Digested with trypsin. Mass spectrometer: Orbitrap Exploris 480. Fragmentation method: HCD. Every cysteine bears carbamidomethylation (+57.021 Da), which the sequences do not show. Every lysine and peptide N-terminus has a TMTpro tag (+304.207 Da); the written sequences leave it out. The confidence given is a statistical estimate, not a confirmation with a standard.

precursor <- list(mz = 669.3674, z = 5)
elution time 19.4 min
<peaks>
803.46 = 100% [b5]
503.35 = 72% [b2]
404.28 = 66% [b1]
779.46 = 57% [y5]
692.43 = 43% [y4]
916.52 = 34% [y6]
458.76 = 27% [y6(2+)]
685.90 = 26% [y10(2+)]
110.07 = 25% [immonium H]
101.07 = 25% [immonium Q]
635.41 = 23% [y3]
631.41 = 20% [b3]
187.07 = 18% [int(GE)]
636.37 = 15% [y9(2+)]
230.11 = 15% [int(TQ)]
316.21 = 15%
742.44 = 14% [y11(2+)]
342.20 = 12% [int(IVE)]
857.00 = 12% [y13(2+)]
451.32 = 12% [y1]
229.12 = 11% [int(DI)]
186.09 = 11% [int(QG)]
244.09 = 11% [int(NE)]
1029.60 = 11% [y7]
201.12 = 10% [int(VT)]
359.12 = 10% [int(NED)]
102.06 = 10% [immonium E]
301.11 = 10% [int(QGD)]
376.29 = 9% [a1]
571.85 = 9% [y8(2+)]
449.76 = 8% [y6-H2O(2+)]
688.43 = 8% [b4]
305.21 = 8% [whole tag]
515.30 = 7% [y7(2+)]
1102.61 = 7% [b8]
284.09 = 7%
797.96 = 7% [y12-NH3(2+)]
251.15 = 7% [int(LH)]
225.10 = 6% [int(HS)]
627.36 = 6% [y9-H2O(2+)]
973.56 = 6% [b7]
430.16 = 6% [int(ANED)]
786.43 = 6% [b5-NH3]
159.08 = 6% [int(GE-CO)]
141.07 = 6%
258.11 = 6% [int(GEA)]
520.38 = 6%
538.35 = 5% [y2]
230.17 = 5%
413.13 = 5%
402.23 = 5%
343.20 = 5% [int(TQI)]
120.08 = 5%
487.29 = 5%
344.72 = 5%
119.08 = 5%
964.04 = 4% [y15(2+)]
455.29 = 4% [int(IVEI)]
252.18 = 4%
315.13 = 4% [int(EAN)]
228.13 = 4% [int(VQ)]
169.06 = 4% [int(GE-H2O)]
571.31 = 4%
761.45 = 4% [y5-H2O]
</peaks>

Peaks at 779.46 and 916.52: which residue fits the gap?
The spacing comes out at 137.06. That corresponds to histidine (H), residue mass 137.06.

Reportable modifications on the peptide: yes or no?
No, none to report.

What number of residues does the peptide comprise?
The peptide is 26 residues long.

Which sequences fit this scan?
VVQGDIGEANEDVTQIVEILHSGPSK (confidence 0.99)

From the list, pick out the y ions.
y1, y2, y3, y4, y5, y6, y7, y8, y9, y10, y11, y13 and y15.